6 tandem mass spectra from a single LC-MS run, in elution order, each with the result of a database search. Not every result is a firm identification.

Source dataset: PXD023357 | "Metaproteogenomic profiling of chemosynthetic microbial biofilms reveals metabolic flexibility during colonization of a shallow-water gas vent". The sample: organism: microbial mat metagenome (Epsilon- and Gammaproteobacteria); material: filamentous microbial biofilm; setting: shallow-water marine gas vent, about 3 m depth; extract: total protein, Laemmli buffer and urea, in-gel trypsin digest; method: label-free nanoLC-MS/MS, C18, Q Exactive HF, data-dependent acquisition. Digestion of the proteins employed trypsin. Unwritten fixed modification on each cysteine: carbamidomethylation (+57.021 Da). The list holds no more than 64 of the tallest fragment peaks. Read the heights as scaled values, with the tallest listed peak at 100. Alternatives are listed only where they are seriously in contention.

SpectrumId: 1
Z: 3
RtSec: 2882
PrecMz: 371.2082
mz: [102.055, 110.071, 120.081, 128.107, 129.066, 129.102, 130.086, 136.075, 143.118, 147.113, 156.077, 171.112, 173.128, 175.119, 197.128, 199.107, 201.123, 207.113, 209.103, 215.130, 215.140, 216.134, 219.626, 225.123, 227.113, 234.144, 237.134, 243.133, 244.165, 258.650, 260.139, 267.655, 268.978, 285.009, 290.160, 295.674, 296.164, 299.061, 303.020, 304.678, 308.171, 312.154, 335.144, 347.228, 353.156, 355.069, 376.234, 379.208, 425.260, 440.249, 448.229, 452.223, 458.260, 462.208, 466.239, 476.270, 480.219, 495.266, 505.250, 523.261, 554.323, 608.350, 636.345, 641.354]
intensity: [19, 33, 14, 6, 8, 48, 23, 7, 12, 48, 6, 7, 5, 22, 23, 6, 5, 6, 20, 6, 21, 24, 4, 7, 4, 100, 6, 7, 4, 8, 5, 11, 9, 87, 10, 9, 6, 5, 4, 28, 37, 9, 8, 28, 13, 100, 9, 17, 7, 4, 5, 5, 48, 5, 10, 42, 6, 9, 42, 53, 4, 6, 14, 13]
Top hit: none found

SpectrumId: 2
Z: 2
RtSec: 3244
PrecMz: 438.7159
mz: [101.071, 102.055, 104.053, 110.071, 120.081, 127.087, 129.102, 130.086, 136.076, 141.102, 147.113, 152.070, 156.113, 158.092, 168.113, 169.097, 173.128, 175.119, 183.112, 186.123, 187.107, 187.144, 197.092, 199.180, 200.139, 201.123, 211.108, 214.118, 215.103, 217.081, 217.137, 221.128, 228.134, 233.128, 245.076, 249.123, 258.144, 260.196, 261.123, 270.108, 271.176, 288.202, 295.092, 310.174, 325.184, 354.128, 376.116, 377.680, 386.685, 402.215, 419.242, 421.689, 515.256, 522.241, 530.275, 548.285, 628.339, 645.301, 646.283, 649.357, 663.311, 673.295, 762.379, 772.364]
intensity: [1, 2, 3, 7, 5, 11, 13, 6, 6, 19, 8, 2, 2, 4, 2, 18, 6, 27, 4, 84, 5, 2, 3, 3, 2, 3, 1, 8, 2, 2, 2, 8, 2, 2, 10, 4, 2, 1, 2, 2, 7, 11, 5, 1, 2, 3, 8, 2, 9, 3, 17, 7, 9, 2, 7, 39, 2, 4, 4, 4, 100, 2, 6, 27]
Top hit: unassigned

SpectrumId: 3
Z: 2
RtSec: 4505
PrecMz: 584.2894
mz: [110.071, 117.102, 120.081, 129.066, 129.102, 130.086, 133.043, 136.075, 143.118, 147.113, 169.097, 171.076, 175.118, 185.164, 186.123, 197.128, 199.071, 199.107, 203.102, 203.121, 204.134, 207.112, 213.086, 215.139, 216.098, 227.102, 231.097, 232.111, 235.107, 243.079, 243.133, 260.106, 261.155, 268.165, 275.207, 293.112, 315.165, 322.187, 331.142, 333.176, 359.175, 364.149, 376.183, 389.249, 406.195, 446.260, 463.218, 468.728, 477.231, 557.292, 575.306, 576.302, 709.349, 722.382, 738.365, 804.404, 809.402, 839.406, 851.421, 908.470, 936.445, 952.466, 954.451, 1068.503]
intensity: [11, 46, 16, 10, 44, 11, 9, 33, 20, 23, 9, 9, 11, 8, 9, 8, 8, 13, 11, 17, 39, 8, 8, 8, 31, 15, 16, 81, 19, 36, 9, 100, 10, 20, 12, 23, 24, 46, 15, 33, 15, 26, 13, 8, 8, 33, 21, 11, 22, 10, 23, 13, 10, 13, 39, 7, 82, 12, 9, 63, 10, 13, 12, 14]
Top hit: none found

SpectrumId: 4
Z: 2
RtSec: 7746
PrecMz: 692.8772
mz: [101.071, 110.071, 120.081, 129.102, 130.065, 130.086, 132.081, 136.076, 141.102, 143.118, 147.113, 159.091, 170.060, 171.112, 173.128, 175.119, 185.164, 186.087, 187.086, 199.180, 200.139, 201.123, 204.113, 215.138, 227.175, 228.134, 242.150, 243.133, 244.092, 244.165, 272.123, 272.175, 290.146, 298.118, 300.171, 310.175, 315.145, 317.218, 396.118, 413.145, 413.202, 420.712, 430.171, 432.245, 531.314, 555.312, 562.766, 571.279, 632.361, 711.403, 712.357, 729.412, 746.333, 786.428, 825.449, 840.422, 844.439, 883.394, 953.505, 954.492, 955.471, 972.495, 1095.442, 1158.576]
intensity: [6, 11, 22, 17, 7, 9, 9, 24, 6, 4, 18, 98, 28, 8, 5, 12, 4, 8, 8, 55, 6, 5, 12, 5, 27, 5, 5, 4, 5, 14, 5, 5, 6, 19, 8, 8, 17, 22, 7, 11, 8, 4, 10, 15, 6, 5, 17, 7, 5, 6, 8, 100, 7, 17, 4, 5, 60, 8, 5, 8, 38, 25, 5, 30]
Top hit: no reliable match

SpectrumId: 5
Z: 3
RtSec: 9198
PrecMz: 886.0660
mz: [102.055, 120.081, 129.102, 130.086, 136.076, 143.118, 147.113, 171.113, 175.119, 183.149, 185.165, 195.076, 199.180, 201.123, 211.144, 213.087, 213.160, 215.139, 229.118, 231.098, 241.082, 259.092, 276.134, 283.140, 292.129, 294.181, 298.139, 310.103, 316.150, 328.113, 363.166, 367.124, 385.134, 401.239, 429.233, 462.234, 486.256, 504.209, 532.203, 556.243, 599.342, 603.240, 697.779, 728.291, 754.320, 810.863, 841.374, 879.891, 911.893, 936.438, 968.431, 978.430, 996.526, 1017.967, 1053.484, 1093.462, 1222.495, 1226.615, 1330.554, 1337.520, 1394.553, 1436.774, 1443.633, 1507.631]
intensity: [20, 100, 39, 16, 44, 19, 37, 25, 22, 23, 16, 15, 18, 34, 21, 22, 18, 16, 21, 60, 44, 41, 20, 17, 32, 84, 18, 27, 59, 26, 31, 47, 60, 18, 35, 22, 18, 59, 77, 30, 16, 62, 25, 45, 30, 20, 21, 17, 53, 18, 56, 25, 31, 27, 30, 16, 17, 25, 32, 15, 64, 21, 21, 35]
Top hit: EESGFAVLSDILGDEDHLGDM(+15.99)DFK isolated at M+1
Match confidence: very strong
Peak identities: 102.055: a_1; 120.081: Imm-F; 129.102: y_1-H2O; 130.086: y_1-NH3; 143.118: internal-AV-CO; 147.113: y_1; 171.113: internal-AV; 185.165: internal-VL-CO; 201.123: internal-LS; 213.160: internal-VL; 229.118: internal-DI; 231.098: a_2; 241.082: b_2-H2O; 259.092: b_2; 276.134: internal-GFA; 292.129: internal-SGF; 294.181: y_2; 298.139: internal-LSD-H2O; 316.150: internal-LSD; 328.113: b_3-H2O; 363.166: internal-SGFA; 385.134: b_4-H2O; 429.233: internal-LSDI; 532.203: b_5-H2O; 556.243: y_4; 603.240: b_6-H2O; 697.779: y_12++; 728.291: y_6; 754.320: y_13++; 810.863: y_14++; 841.374: y_7; 879.891: y_16-CH4SO++; 911.893: y_16++; 936.438: y_17-CH4SO++; 968.431: y_17++; 978.430: y_8; 1017.967: y_18++; 1053.484: y_19++; 1093.462: y_9; 1222.495: y_10; 1330.554: y_12-CH4SO; 1337.520: y_11; 1394.553: y_12; 1443.633: y_13-CH4SO; 1507.631: y_13

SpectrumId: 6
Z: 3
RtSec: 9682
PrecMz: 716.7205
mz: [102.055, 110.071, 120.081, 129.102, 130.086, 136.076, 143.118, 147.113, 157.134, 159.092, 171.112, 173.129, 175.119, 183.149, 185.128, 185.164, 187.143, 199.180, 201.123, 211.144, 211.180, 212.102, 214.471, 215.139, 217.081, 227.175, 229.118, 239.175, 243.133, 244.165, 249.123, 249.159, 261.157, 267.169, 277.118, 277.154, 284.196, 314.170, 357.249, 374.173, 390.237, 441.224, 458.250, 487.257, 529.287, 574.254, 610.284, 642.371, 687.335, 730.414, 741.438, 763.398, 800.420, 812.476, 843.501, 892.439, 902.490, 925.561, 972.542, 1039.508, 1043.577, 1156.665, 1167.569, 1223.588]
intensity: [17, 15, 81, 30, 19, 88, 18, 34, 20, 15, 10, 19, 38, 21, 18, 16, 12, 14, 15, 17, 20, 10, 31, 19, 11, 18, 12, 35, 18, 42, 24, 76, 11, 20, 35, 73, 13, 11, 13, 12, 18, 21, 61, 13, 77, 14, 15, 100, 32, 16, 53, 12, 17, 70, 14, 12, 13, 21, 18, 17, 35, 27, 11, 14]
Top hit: none found